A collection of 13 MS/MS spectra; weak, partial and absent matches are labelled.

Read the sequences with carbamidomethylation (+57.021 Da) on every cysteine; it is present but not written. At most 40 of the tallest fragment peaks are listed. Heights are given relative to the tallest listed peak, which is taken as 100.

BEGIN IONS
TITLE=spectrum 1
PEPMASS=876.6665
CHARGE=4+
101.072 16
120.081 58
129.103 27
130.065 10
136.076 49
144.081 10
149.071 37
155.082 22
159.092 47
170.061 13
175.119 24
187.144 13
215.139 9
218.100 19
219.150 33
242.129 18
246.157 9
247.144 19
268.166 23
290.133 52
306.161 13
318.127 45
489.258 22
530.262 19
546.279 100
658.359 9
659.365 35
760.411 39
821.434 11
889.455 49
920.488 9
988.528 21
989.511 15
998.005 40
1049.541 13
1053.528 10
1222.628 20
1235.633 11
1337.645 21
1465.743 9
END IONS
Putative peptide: WMIGGKEDENGYQPGLFDKDSFVETLGGWAR with an M+1 precursor (60%); WMIGGKEDEN[Deamidated]GYQPGLFDKDSFVETLGGWAR (25%)
Peak identities for the leading candidate: 175.119 [y1]; 246.157 [y2]; 489.258 [y4]; 546.279 [y5]; 659.365 [y6]; 760.411 [y7]; 889.455 [y8]; 988.528 [y9]; 1222.628 [y11]; 1337.645 [y12]; 1465.743 [y13]; 998.005 [y18++]; 318.127 [b2]; 1053.528 [y19-NH3++]; 290.133 [a2]; 155.082 [int PG]; 187.144 [int TL-CO]; 215.139 [int TL]; 219.150 [int FV-CO]; 247.144 [int FV]; 268.166 [int PGL]; 530.262 [int PGLFD]; 658.359 [int PGLFDK]; 101.072 [Imm-Q]; 120.081 [Imm-F]; 136.076 [Imm-Y]; 159.092 [Imm-W]

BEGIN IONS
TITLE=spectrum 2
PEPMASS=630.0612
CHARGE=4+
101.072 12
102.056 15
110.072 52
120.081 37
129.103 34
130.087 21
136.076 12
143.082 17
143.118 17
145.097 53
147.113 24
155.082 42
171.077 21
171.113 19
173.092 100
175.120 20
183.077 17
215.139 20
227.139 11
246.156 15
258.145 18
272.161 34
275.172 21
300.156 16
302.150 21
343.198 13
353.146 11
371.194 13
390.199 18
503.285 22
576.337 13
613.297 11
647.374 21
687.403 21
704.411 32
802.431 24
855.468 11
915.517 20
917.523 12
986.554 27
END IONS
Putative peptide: EASTPGFIMGHEFTGVAHAVGSSVK with an M+1 precursor (60%); anything else (40%)
Peak identities: 147.113 [y1]; 576.337 [y6]; 647.374 [y7]; 855.468 [y9]; 129.103 [y1-H2O]; 130.087 [y1-NH3]; 183.077 [b2-H2O]; 102.056 [a1]; 173.092 [a2]; 258.145 [int TGV]; 302.150 [int PGF]; 110.072 [Imm-H]; 120.081 [Imm-F]

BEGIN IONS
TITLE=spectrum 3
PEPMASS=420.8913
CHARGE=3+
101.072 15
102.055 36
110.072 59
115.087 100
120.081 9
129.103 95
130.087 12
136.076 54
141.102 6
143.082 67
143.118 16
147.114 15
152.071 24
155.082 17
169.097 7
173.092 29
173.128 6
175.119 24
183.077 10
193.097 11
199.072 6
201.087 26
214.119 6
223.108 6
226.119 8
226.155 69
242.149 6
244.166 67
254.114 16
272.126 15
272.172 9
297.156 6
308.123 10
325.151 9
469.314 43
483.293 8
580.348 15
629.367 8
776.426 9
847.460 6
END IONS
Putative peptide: no reliable match

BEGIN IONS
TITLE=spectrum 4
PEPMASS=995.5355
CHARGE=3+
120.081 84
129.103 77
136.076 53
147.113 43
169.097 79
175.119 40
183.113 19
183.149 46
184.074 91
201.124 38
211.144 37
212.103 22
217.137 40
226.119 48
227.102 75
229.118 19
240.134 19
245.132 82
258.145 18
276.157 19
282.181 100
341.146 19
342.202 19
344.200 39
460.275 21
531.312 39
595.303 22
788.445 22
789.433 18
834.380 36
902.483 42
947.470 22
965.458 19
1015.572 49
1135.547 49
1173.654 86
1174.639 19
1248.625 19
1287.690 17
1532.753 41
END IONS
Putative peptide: LPQM[Oxidation]FSNIKNPEPALLSALNSAVAALEK with an M+2 precursor (85%); anything else (15%)
Peak identities: 147.113 [y1]; 276.157 [y2]; 460.275 [y4]; 531.312 [y5]; 788.445 [y8]; 902.483 [y9]; 1015.572 [y10]; 1173.654 [y12]; 211.144 [b2]; 834.380 [b7]; 947.470 [b8]; 595.303 [b10++]; 129.103 [y1-H2O]; 258.145 [y2-H2O]; 342.202 [y7-H2O++]; 183.149 [a2]; 282.181 [int PAL]; 341.146 [int NPE]; 120.081 [Imm-F]

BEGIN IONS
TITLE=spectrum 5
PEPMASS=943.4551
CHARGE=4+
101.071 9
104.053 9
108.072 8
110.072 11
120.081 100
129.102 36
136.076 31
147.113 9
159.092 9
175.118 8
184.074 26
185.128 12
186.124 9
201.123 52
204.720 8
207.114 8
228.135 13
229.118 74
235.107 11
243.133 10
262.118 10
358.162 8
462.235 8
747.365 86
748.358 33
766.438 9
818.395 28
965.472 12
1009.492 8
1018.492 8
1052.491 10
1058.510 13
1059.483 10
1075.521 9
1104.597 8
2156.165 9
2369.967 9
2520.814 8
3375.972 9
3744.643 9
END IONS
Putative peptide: DLVETGDEVTKIEGVFSGTMSFLFNSFAPTSGSGGGK with an M+2 precursor (55%); DLVETGDEVTKIEGVFSGTMSFLFN[Deamidated]SFAPTSGSGGGK with an M+1 precursor (5%); anything else (40%)
Peak identities for the leading candidate: 147.113 [y1]; 462.235 [y6]; 747.365 [y9]; 818.395 [y10]; 965.472 [y11]; 1052.491 [y12]; 229.118 [b2]; 1059.483 [b10]; 129.102 [y1-H2O]; 186.124 [y2-H2O]; 201.123 [a2]; 207.114 [int FS-CO]; 235.107 [int FS]; 243.133 [int IE]; 262.118 [int FN]; 104.053 [Imm-M]; 120.081 [Imm-F]

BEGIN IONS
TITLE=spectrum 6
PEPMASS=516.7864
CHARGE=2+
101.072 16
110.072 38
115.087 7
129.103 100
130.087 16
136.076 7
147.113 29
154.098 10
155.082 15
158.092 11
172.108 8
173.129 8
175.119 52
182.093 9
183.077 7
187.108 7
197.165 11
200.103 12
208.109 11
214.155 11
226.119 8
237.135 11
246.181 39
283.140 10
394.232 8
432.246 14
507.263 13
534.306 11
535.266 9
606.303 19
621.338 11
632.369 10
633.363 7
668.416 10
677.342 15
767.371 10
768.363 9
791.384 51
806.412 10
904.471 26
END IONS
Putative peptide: QAAQTVADVK with an M+2 precursor (99%)
Peak identities: 147.113 [y1]; 246.181 [y2]; 432.246 [y4]; 200.103 [b2]; 129.103 [y1-H2O]; 130.087 [y1-NH3]; 182.093 [b2-H2O]; 183.077 [b2-NH3]; 767.371 [b8-H2O]; 101.072 [a1]; 172.108 [a2]; 507.263 [parent-NH3++]

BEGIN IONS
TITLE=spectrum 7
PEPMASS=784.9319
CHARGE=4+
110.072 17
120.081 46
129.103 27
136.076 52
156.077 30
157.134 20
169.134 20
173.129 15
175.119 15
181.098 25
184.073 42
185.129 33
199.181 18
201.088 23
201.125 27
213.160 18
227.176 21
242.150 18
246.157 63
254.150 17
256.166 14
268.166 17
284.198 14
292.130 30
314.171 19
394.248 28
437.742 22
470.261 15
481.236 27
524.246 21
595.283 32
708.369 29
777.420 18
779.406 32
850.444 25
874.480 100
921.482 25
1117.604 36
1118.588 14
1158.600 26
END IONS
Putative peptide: EALLAAAAAANLEVLQLINEPVAAALAYDAR with an M+1 precursor (75%); EALLAAAAAAN[Deamidated]LEVLQLINEPVAAALAYDAR (5%); EALLAAAAAANLEVLQLIN[Deamidated]EPVAAALAYDAR (5%); anything else (15%)
Peak identities for the leading candidate: 175.119 [y1]; 246.157 [y2]; 181.098 [y3++]; 524.246 [y4]; 595.283 [y5]; 708.369 [y6]; 779.406 [y7]; 850.444 [y8]; 921.482 [y9]; 1117.604 [y11]; 201.088 [b2]; 314.171 [b3]; 242.150 [int VAA]; 256.166 [int LAA]; 268.166 [int PVA]; 470.261 [int EVLQ]; 136.076 [Imm-Y]

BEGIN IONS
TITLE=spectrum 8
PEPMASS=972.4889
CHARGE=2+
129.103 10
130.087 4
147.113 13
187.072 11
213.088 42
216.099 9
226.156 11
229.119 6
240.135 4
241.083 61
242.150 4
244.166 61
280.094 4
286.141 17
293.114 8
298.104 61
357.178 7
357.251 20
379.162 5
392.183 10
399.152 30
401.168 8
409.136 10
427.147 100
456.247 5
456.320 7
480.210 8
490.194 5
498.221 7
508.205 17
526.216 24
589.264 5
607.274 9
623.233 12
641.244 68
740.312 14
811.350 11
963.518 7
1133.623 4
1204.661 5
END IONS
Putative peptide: QLVAVS[Phospho]KEGVVS[Phospho]VLEPK with an M+2 precursor (25%); anything else (75%)
Peak identities: 147.113 [y1]; 244.166 [y2]; 242.150 [b2]; 129.103 [y1-H2O]; 130.087 [y1-NH3]; 226.156 [y2-H2O]

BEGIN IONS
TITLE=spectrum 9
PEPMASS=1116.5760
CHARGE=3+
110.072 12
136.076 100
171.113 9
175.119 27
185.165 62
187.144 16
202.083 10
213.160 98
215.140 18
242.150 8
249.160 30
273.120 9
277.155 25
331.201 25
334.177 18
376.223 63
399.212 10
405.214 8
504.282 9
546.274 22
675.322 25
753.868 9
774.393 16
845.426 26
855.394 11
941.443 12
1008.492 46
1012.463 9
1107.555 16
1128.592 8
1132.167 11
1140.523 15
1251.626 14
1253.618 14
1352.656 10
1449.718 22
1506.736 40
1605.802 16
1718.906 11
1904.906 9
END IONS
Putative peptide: VLYLGAASGTSVSHVADIVGPTGSVYAVEFSHR with an M+1 precursor (99%)
Peak identities: 175.119 [y1]; 399.212 [y3]; 546.274 [y4]; 675.322 [y5]; 774.393 [y6]; 845.426 [y7]; 1008.492 [y8]; 1107.555 [y9]; 1251.626 [y11]; 1352.656 [y12]; 1449.718 [y13]; 1506.736 [y14]; 753.868 [y14++]; 1605.802 [y15]; 1718.906 [y16]; 213.160 [b2]; 376.223 [b3]; 185.165 [a2]; 171.113 [int LG]; 242.150 [int LGA]; 249.160 [int LY-CO]; 277.155 [int LY]; 334.177 [int YLG]; 405.214 [int YLGA]; 110.072 [Imm-H]; 136.076 [Imm-Y]

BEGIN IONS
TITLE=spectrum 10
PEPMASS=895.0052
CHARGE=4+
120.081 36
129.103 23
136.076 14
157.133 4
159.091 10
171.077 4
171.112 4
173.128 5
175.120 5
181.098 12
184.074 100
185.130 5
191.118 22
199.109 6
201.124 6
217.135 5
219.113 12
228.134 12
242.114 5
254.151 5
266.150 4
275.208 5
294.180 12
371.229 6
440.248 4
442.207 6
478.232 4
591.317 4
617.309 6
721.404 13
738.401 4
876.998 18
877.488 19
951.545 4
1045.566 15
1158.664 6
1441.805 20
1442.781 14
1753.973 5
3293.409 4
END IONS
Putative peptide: AFSTAITTIASLSLALNFPTLPSVIHSVVNAYKK with an M+2 precursor (55%); anything else (45%)
Peak identities: 275.208 [y2]; 1045.566 [y9]; 1158.664 [y10]; 1441.805 [y13]; 721.404 [y13++]; 876.998 [y16++]; 219.113 [b2]; 478.232 [b5]; 591.317 [b6]; 129.103 [y1-H2O]; 191.118 [a2]; 120.081 [Imm-F]; 136.076 [Imm-Y]

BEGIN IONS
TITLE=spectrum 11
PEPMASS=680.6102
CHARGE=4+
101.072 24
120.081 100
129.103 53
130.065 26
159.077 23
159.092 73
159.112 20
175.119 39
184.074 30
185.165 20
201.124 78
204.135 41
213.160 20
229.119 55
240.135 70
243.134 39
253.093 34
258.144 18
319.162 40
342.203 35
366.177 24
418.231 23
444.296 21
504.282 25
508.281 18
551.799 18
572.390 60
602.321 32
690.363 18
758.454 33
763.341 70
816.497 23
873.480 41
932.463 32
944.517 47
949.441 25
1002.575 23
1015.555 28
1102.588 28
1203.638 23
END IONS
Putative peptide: KFDLWNQLIDLETSAADADKGVIR with an M+1 precursor (99%)
Peak identities: 175.119 [y1]; 444.296 [y4]; 572.390 [y5]; 758.454 [y7]; 873.480 [y8]; 944.517 [y9]; 1015.555 [y10]; 508.281 [y10++]; 1102.588 [y11]; 551.799 [y11++]; 1203.638 [y12]; 602.321 [y12++]; 504.282 [b4]; 690.363 [b5]; 932.463 [b7]; 159.077 [int SA]; 185.165 [int VI-CO]; 201.124 [int DL-CO]; 213.160 [int VI]; 229.119 [int DL]; 243.134 [int LE]; 342.203 [int LID]; 101.072 [Imm-Q]; 120.081 [Imm-F]; 159.092 [Imm-W]

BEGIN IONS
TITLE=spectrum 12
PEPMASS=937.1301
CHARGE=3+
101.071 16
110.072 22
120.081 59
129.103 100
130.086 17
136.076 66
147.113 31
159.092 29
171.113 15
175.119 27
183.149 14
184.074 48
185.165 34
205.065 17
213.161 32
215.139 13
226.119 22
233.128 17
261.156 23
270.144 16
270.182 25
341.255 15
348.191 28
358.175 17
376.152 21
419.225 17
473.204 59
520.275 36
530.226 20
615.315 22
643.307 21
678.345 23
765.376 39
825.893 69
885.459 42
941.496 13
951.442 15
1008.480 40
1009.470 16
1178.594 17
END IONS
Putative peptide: IVGVFGLDASAQPPYDGLGWSSATASNK with an M+1 precursor (80%); IVGVFGLDASAQ[Deamidated]PPYDGLGWSSATASNK (10%)
Peak identities for the leading candidate: 147.113 [y1]; 261.156 [y2]; 348.191 [y3]; 419.225 [y4]; 520.275 [y5]; 678.345 [y7]; 765.376 [y8]; 1008.480 [y10]; 1178.594 [y12]; 825.893 [y16++]; 213.161 [b2]; 270.182 [b3]; 129.103 [y1-H2O]; 130.086 [y1-NH3]; 185.165 [a2]; 171.113 [int GL]; 226.119 [int QP]; 358.175 [int PPY]; 376.152 [int PYD]; 473.204 [int PPYD]; 530.226 [int PPYDG]; 643.307 [int PPYDGL]; 101.071 [Imm-Q]; 120.081 [Imm-F]; 136.076 [Imm-Y]; 159.092 [Imm-W]

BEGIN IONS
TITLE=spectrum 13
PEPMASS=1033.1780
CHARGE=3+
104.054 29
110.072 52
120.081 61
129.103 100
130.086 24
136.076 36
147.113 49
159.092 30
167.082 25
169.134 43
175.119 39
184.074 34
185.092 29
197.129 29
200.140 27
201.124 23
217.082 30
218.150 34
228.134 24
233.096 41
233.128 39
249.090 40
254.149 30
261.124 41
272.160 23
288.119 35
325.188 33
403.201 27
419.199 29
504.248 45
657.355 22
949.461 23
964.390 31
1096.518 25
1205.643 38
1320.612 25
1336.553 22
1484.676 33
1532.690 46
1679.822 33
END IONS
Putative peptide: EMSEAVLKAENTIPYVSHFEELCSLAK with an M+2 precursor (55%); anything else (45%)
Peak identities: 147.113 [y1]; 218.150 [y2]; 949.461 [y8]; 1096.518 [y9]; 1320.612 [y11]; 1679.822 [y14]; 129.103 [y1-H2O]; 130.086 [y1-NH3]; 200.140 [y2-H2O]; 201.124 [y2-NH3]; 233.096 [a2]; 254.149 [int SLA-H2O]; 272.160 [int SLA]; 288.119 [int SEA]; 104.054 [Imm-M]; 110.072 [Imm-H]; 120.081 [Imm-F]; 136.076 [Imm-Y]

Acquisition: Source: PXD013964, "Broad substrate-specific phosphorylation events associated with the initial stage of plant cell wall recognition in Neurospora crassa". Origin (species): Neurospora crassa. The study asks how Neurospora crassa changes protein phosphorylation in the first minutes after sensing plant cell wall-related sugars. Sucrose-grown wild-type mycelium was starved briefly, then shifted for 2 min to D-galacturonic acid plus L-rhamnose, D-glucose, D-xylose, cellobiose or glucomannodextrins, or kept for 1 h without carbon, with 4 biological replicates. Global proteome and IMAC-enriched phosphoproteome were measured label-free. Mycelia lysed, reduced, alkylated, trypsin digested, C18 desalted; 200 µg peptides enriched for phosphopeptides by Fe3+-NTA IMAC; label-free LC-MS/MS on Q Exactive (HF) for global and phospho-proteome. Digested with trypsin.